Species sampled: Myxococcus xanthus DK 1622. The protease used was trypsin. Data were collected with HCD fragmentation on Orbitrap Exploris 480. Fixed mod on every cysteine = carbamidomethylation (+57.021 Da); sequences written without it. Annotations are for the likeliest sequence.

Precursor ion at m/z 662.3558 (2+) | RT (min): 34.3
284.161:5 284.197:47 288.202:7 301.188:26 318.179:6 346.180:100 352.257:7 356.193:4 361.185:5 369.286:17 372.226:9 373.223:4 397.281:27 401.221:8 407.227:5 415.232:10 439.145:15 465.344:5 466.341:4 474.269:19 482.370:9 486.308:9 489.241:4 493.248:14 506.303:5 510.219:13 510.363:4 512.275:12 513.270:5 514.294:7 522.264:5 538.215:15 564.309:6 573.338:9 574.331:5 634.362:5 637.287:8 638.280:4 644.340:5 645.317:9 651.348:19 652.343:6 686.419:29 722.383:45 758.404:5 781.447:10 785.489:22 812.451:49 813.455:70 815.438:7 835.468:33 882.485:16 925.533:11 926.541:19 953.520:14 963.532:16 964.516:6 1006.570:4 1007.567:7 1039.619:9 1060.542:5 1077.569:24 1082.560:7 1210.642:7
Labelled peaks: 564.31 = y_4+, 651.35 = y_5+ +S, 722.38 = y_6+ +A, 835.47 = y_7+ +L, 963.53 = y_8+ +Q, 1077.57 = y_9+ +N, 361.19 = b_3+ +VFN, 489.24 = b_4+ +Q, 1060.54 = y_9-NH3+
Proposed sequence: VFNQLASFLER (confident)
Modifications: none; Elemental formula: C61H94N16O17; Monoisotopic mass: 1322.6983 Da; Intensity explained: 17%; Bonds covered: 6 of 10; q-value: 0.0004; Source protein: histidine kinase (MXAN_6735, Q1CXM1); Species: Myxococcus xanthus; Order taken from the database: V1-F2, F8-R11
Likely also present: LGLLLPETLAPGK [z=2] - 284.20 = b_3+, 301.19 = y_3+, 372.23 = y_4+, 397.28 = b_4+, 510.36 = b_5+, 812.45 = y_8+, 925.53 = y_9+